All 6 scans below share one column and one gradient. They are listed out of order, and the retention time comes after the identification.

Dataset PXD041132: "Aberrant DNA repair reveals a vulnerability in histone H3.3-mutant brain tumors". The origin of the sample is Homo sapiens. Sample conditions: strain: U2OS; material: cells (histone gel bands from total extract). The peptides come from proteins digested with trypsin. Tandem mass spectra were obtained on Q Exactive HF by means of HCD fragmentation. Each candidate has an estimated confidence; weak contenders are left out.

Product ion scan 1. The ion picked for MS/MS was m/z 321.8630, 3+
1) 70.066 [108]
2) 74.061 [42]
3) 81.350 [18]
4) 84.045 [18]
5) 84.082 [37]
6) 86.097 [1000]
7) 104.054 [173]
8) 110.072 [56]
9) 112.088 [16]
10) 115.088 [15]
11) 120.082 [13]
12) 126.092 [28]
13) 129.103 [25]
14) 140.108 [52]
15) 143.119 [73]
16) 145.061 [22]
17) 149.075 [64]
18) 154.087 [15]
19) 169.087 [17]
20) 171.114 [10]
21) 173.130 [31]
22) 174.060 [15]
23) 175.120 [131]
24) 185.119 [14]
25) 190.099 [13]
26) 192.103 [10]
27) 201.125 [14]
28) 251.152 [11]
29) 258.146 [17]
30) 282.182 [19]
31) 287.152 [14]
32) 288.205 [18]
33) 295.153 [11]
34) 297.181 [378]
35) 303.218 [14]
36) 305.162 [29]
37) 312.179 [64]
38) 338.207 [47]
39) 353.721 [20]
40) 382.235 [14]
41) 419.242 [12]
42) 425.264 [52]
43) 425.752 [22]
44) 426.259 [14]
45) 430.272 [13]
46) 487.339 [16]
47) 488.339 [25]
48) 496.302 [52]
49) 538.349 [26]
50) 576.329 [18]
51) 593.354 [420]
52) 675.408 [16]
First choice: LSGLPK[+56.0262]HR [0.90]
Peaks accounted for:
86.10,imm L/I
593.35,y4
297.18,y4++
175.12,y1
70.07,imm P
143.12,internal-GL-CO
312.18,y2
110.07,imm H
496.30,y3
173.13,a2
145.06,internal-SG
425.75,y7++
353.72,y5++
282.18,internal-PK[+56.0262]
576.33,y4-NH3
258.15,b3
112.09,imm R-NH3
382.24,y6++
201.13,b2
419.24,internal-PK[+56.0262]H
295.15,y2-NH3
171.11,internal-GL
RT: 37.2 min

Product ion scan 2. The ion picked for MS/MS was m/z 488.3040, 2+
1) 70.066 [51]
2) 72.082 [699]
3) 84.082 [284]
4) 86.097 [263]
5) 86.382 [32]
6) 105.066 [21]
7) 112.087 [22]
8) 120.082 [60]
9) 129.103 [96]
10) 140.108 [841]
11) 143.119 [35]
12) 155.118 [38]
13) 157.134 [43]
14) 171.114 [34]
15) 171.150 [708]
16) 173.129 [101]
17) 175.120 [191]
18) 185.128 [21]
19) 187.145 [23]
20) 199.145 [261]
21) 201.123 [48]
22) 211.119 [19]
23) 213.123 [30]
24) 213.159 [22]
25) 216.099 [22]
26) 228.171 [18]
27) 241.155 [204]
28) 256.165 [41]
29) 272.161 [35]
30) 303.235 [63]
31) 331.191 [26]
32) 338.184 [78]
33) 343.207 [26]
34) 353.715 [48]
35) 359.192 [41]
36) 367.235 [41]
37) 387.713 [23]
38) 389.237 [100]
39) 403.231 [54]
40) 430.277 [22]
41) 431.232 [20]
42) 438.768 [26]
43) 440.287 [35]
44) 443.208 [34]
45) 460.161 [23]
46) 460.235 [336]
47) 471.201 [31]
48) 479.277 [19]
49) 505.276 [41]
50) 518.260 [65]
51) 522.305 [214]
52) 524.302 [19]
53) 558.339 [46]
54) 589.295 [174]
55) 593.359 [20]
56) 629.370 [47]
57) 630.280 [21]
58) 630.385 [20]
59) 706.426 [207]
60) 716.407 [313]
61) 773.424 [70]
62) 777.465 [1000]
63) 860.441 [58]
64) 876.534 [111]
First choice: VVAK[+56.0262]K[+56.0262]YR [0.90]
Peaks accounted for:
777.47,y5
171.15,a2
72.08,imm V
199.15,b2
522.31,y3
706.43,y4
175.12,y1
876.53,y6
389.24,y5++
338.18,y2
353.72,y4++
505.28,y3-NH3
256.17,internal-AK[+56.0262]
440.29,internal-AK[+56.0262]K[+56.0262]
143.12,internal-VA-CO
171.11,internal-VA
438.77,y6++
112.09,imm R-NH3
228.17,internal-AK[+56.0262]-CO
RT: 39.7 min

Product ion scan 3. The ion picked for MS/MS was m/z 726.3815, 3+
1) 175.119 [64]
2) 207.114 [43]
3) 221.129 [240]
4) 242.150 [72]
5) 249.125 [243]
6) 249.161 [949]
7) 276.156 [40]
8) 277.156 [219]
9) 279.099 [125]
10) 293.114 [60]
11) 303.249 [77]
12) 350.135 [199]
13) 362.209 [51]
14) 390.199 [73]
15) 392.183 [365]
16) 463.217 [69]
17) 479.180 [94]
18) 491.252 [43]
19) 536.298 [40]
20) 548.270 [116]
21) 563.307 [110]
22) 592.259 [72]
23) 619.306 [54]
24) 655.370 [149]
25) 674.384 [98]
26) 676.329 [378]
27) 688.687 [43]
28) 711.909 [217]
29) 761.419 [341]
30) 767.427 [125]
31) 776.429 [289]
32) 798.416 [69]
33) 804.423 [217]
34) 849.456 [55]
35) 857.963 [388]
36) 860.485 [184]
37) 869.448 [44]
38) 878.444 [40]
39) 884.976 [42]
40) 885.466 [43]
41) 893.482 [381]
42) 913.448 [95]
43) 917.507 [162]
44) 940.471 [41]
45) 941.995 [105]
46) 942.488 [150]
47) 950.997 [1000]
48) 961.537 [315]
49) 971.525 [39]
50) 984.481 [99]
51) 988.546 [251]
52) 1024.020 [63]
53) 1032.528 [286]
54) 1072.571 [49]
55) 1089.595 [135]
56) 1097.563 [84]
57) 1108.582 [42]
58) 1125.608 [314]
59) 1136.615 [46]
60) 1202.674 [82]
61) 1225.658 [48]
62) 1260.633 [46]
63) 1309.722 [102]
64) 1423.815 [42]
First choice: LYDAYELK[+56.0262]HALKGAGTNEK [0.90]
Peaks accounted for:
951.00,y17++
249.16,a2
857.96,y15++
893.48,y16++
676.33,y7
392.18,b3
1125.61,y11
776.43,y14++
1032.53,y18++
988.55,y10
277.16,b2
711.91,y13++
804.42,y8
350.14,internal-YDA
917.51,y9
942.49,b17-H2O++
655.37,y12++
279.10,internal-YD
767.43,y14-H2O++
548.27,y5
563.31,y11++
942.00,y17-H2O++
1309.72,y12
479.18,internal-DAYE
390.20,y3
463.22,b4
1024.02,y18-NH3++
293.11,internal-YE
849.46,y15-NH3++
619.31,y6
1260.63,b10
885.47,b16-H2O++
491.25,y4
688.69,y18+++
1108.58,y11-NH3
884.98,y16-NH3++
276.16,y2
971.53,y10-NH3
RT: 54.7 min

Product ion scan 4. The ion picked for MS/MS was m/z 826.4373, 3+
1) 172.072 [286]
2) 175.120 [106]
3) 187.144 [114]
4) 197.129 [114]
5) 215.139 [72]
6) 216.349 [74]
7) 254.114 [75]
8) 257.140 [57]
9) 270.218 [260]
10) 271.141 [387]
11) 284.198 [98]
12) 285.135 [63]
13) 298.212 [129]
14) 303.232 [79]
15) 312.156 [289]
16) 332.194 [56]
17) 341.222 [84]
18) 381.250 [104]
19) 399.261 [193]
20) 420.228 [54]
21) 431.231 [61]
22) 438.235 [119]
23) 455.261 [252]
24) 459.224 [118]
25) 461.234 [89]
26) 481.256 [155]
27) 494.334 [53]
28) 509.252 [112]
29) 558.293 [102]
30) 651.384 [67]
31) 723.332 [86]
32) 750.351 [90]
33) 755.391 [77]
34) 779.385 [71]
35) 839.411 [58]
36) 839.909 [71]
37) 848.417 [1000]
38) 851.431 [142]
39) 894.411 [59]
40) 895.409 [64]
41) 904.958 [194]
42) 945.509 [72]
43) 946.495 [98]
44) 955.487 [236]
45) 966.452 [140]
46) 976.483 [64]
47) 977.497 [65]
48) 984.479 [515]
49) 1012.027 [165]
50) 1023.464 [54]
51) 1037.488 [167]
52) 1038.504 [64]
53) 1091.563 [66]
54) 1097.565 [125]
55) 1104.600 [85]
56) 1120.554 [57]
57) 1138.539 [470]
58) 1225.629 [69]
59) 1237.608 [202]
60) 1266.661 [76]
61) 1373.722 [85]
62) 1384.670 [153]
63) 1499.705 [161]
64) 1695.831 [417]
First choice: NGVK[+56.0262]ITLPVDFVTADKFDENAK [0.90]
Peaks accounted for:
848.42,y15++
1138.54,y10
1695.83,y15
271.14,b3
312.16,internal-PVD
172.07,b2
270.22,internal-K[+56.0262]I-CO
455.26,b4
955.49,y17++
1237.61,y11
904.96,y16++
399.26,internal-K[+56.0262]IT
1037.49,y9
1012.03,y18++
1499.71,y13
1384.67,y12
851.43,y7
966.45,y8
298.21,internal-K[+56.0262]I
438.24,b4-NH3
459.22,internal-PVDF
197.13,internal-PV
187.14,internal-IT-CO
381.25,internal-K[+56.0262]IT-H2O
558.29,internal-PVDFV
284.20,internal-VK[+56.0262]
750.35,y13++
461.23,y4
723.33,y6
254.11,b3-NH3
215.14,internal-IT
839.91,y15-NH3++
651.38,b6-H2O
839.41,y15-H2O++
332.19,y3
RT: 63.2 min

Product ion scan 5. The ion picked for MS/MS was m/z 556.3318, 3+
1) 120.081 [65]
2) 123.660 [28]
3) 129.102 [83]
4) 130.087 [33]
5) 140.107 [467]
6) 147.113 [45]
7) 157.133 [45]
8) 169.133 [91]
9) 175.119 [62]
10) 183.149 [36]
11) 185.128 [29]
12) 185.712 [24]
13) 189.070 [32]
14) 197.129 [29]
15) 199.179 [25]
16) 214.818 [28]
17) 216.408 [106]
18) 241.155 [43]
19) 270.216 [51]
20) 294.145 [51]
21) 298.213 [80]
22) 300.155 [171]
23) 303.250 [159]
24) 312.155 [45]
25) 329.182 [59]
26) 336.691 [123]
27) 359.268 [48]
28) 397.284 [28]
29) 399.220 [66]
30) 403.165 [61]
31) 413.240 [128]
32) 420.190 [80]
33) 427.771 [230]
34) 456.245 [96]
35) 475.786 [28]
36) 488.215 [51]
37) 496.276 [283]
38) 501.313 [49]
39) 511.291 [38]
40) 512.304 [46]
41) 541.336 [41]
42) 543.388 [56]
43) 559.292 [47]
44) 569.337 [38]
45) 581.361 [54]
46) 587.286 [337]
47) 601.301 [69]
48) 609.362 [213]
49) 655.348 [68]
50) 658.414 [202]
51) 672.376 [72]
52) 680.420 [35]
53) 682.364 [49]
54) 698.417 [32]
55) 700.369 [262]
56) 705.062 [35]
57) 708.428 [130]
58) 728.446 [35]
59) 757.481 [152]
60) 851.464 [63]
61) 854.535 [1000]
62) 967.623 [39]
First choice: MGVDK[+56.0262]IIPVDK[+56.0262]LVK [0.90]
Peaks accounted for:
854.54,y7
587.29,b5
496.28,internal-PVDK[+56.0262]
700.37,b6
427.77,y7++
609.36,internal-PVDK[+56.0262]L
658.41,y5
300.16,internal-DK[+56.0262]
757.48,y6
708.43,internal-PVDK[+56.0262]LV
413.24,internal-DK[+56.0262]I
456.25,internal-GVDK[+56.0262]
169.13,internal-PV-CO
129.10,y1-H2O
298.21,internal-K[+56.0262]I
672.38,a6
403.17,b4
543.39,y4
294.15,b5++
270.22,internal-K[+56.0262]I-CO
682.36,b6-H2O
359.27,y3
559.29,a5
312.16,internal-PVD
147.11,y1
967.62,y8
130.09,y1-NH3
189.07,b2
197.13,internal-PV
397.28,internal-K[+56.0262]LV
RT: 64.4 min

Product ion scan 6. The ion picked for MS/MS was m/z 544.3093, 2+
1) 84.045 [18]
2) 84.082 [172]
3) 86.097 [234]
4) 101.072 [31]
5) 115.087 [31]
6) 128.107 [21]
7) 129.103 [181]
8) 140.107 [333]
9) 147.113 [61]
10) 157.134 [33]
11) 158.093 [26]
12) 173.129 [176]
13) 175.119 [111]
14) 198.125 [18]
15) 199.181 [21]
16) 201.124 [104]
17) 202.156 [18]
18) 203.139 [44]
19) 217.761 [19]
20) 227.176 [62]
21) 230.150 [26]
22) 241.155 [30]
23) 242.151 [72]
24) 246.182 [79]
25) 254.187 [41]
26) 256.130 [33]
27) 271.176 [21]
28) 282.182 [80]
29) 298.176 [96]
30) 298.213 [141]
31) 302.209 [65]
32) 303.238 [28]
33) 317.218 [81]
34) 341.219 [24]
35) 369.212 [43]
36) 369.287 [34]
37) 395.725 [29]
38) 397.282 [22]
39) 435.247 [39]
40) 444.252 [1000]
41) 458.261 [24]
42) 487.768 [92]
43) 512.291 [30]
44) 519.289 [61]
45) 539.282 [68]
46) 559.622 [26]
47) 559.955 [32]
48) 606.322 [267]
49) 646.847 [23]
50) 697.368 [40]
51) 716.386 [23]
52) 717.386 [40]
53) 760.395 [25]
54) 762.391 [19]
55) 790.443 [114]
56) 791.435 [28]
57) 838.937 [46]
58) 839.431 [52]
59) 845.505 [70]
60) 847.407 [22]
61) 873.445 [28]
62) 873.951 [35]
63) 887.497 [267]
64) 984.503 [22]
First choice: ISPK[+56.0262]STGSVR [0.90]
Peaks accounted for:
444.25,y8++
887.50,y8
606.32,y6
86.10,imm L/I
173.13,a2
790.44,y7
175.12,y1
201.12,b2
298.18,b3
487.77,y9++
282.18,internal-PK[+56.0262]
519.29,y5
369.21,internal-SPK[+56.0262]
254.19,internal-PK[+56.0262]-CO
435.25,y8-H2O++
395.73,y7++
158.09,y1-NH3
RT: 36.0 min